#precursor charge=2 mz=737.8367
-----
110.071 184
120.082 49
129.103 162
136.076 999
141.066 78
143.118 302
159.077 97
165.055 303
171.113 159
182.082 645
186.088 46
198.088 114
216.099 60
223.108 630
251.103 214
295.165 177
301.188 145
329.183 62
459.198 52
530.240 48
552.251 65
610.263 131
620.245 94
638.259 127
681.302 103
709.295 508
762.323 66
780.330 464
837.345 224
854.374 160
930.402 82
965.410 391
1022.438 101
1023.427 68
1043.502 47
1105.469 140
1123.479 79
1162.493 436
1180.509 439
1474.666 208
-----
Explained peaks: {"y1 +Y": 182.082, "y2 +L": 295.165, "b2 +SY": 251.103, "b5 +YSH": 638.259, "b6 +A": 709.295, "b7 +A": 780.330, "b8 +G": 837.345, "b9 +Q": 965.410, "b10 +G": 1022.438, "b11 +T": 1123.479, "b12 +G": 1180.509, "y11-H2O": 1043.502, "b5-H2O": 620.245, "b7-H2O": 762.323, "b11-H2O": 1105.469, "b12-H2O": 1162.493, "a2": 223.108, "a5": 610.263, "a6": 681.302, "prec": 1474.666, "int(GT-H2O)": 141.066, "int(GL-CO)": 143.118, "int(GT)": 159.077, "int(GL)": 171.113, "int(GQ)": 186.088, "int(GTG-H2O)": 198.088, "int(GTG)": 216.099, "int(GTGL)": 329.183, "int(YSHA)": 459.198, "Imm-H": 110.071, "Imm-Y": 136.076}
Candidates:
  SYYSHAAGQGTGLY (almost certain)
PTMs: none
Error: +4.3 ppm
Share of listed intensity explained: 87%
Backbone bonds with an ion: 10 of 13
Species: Homo sapiens
Observed mass: 1473.659 Da
Order not fixed by the main ion series: S1-Y2, Y3-H5

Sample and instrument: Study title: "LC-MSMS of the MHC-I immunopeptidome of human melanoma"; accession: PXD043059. Species sampled: Homo sapiens. The sample: extract: MHC class I immunoprecipitated peptides. Which protease was used? None; the peptides were measured undigested. The instrument in this experiment was orbitrap.